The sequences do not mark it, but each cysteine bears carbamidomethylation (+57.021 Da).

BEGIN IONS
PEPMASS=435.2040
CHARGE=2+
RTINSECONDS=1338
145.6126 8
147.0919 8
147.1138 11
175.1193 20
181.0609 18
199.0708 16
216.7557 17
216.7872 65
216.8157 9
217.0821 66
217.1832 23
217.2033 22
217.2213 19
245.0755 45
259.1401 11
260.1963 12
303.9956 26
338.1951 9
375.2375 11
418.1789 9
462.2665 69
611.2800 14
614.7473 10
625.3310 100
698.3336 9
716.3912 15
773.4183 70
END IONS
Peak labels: 175.12 is y1 +R | 375.24 is y3 +VT | 462.27 is y4 +S | 625.33 is y5 +Y | 245.08 is b2 +DE | 259.14 is y2-NH3 | 217.08 is a2
What it could be:
  DEYSVTR | 95%
Modifications: none
Chemical formula: C36H56N10O15
Calculated monoisotopic mass: 868.3927 Da
Share of listed intensity explained: 45%
Source protein: Acyl-coenzyme A diphosphatase NUDT19 isoform X1 (nudt19, A0AC58G0J5)
Position in protein: 148-154
Species: Danio rerio
Precursor neutral mass: 868.393 Da
Order taken from the database: D1-E2, V5-T6

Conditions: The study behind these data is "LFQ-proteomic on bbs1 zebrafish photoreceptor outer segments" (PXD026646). Biological source: Danio rerio. The peptides result from digestion with trypsin. For these measurements the instrument was Q Exactive HF and fragmentation was done by HCD.